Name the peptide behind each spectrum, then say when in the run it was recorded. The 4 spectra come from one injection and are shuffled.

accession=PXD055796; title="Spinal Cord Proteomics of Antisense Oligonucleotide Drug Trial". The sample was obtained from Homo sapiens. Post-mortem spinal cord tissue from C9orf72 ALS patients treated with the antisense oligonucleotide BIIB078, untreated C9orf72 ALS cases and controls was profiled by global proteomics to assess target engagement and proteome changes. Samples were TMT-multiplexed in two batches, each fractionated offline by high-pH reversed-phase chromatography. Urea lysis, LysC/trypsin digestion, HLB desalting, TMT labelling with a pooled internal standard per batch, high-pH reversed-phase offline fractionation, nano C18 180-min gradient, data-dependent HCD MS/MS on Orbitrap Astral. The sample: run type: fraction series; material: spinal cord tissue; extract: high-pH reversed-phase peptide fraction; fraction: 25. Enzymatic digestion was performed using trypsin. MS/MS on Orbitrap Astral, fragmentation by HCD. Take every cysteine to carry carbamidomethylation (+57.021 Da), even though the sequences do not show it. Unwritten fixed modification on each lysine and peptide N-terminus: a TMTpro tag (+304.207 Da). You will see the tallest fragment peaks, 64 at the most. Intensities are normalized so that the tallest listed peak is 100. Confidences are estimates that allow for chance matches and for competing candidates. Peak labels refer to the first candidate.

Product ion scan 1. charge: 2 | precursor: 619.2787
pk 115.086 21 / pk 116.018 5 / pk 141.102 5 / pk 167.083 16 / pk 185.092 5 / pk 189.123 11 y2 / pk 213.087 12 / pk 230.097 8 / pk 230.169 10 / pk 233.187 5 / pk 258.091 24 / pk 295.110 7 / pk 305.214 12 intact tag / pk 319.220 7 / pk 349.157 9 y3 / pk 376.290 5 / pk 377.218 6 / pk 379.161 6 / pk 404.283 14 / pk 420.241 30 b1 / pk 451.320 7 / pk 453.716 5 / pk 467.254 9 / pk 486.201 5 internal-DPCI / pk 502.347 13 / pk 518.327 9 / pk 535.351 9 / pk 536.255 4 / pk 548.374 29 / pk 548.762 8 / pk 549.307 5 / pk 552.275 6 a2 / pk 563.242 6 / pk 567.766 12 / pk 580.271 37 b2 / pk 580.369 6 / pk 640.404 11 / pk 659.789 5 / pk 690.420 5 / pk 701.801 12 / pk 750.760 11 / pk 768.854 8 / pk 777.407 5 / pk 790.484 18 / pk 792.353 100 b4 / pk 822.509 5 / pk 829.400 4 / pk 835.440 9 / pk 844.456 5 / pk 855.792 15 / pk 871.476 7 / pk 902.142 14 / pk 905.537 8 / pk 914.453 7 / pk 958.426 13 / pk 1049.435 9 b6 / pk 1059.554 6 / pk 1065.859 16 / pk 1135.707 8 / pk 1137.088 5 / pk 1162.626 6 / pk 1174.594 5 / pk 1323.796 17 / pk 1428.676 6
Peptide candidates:
1. DCPDPCIG, very likely
RT: 3.6 min

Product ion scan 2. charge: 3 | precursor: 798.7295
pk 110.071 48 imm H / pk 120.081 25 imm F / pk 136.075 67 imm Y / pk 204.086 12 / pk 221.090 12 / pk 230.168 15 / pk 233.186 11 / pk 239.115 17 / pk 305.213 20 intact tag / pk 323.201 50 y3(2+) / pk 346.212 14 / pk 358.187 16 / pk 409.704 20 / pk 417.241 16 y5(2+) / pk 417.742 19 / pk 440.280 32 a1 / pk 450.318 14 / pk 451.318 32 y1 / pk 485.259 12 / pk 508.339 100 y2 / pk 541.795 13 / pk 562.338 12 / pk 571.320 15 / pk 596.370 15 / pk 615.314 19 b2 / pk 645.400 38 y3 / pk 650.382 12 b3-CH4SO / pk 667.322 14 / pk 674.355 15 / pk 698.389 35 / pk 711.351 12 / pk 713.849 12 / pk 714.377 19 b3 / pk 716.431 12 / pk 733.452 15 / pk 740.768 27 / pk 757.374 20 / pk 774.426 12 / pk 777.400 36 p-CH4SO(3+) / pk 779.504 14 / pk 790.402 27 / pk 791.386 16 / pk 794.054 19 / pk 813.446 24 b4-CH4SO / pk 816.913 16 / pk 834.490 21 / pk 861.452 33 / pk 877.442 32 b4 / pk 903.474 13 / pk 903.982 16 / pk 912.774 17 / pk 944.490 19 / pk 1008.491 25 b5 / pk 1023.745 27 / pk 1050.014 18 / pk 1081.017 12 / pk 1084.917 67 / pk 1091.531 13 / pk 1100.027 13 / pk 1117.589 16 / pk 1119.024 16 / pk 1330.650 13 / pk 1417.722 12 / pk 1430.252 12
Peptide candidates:
1. YM(+15.99)VYMFQYDSTHGK, near certain
RT: 7.6 min

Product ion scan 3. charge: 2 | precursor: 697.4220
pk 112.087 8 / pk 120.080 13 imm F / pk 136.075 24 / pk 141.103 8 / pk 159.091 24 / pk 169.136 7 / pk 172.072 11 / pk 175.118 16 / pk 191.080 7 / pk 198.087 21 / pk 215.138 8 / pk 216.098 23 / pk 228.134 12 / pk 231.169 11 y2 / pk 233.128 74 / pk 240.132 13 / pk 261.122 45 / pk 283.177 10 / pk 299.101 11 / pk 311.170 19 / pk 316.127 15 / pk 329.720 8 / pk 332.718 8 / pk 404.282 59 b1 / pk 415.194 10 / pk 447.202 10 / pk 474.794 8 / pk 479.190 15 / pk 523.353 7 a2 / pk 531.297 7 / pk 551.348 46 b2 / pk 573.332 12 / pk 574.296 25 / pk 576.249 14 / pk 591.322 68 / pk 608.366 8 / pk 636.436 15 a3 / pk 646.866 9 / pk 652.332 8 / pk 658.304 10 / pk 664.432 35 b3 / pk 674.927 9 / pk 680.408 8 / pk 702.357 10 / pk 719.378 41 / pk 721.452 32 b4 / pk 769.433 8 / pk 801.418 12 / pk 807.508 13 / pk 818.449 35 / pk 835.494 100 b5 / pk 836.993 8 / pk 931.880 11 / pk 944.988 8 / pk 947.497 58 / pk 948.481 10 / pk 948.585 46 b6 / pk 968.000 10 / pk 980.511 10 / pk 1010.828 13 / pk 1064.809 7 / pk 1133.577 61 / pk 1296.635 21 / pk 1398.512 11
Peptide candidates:
1. VFIGNLNTLV, near certain
RT: 15.1 min

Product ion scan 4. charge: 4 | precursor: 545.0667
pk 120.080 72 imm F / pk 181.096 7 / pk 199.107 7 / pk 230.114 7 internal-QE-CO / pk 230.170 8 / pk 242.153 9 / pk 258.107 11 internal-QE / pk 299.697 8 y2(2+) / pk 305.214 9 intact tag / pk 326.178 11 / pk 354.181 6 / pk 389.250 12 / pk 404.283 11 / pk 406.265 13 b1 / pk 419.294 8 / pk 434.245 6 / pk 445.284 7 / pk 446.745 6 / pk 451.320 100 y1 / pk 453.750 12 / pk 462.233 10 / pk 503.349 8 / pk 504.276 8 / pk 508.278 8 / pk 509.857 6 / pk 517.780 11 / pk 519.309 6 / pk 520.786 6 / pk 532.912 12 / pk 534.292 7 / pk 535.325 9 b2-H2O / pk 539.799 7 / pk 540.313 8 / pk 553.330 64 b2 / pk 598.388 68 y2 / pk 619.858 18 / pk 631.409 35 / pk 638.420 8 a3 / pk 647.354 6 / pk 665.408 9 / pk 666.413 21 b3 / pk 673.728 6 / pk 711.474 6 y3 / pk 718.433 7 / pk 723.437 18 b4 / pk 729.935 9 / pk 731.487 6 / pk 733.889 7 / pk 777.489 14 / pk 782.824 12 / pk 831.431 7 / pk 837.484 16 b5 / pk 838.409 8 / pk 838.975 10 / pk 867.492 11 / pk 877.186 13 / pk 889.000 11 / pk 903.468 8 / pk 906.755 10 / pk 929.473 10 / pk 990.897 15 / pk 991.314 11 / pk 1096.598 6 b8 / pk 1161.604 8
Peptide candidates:
1. TFIGNSTAIQELFK, near certain
RT: 13.9 min